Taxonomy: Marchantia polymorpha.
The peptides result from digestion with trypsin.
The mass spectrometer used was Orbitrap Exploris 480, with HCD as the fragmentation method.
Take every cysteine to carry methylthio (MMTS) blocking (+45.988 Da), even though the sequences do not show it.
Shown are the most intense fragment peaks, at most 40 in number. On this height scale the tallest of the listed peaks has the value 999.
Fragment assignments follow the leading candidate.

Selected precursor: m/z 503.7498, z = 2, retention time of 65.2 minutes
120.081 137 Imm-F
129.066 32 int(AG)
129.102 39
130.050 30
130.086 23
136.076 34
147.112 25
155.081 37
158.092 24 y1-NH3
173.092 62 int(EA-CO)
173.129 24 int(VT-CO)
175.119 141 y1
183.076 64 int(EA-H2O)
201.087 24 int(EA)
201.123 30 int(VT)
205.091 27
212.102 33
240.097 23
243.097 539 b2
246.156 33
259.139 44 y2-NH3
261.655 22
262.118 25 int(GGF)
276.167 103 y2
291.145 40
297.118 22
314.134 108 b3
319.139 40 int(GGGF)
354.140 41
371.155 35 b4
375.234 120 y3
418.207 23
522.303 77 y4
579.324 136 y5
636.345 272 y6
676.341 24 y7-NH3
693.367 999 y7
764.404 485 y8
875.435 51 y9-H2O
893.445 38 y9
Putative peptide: [Acetyl]-AEAGGGFVTR (99%)
Modifications: acetylation on the N-terminus
Matched intensity: 89%
Bond coverage: 9 of 9
Order not shown by the fragments: none